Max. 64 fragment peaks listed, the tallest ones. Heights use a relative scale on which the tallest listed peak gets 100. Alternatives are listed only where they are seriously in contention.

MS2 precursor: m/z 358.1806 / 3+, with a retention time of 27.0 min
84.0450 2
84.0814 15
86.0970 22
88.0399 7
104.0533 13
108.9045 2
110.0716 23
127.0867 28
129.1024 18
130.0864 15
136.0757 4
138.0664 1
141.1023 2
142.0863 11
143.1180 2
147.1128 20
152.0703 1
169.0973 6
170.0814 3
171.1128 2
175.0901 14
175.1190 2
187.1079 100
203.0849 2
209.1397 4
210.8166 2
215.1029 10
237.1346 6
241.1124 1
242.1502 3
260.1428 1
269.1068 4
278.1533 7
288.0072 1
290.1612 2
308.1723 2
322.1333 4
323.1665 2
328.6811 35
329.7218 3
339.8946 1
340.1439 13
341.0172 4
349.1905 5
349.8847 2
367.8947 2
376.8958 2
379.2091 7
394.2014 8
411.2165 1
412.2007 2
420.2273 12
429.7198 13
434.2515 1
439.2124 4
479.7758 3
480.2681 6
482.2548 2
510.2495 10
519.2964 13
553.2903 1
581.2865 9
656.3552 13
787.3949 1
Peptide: DVAMHVAAMK (very strong)
Mods: none
Monoisotopic mass: 1071.5205 Da
Error: -0.5 ppm
Intensity explained: 73%
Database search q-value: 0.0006
Species: Cupriavidus necator
Precursor neutral mass: 1071.520 Da
Order not fixed by the main ion series: D1-V2
Fragment assignments:
a2	187.1079
y6 2+	328.6811
imm. H	110.0716
y1	147.1128
y1-H2O	129.1024
imm. K-NH3	84.0814
y1-NH3	130.0864
int AM-CO	175.0901
y5	519.2964
y6	656.3552
y8 2+	429.7198
int AMH	340.1439
imm. M	104.0533
y4	420.2273
b2	215.1029
y7 2+	394.2014
a1	88.0399
int HVAA	379.2091
y2	278.1533
int HV	237.1346
y3	349.1905
int MH	269.1068
int VAMH	439.2124
int HV-CO	209.1397
int VAA	242.1502
int AM	203.0849
int VA	171.1128
int HVA	308.1723
int VA-CO	143.1180
y7	787.3949
int MH-CO	241.1124
y2-H2O	260.1428

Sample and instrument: The sample analysed here came from Cupriavidus necator H16. Recorded for this sample: strain: H16 (DSM 428); genome: GCA_000009285.2; material: whole cells; setting: chemostat steady state; medium: minimal medium, ammonium limitation (fructose carbon source); dilution rate: 0.20 per hour. The digestion used trypsin. Mass spectrometer Q Exactive HF, fragmentation HCD.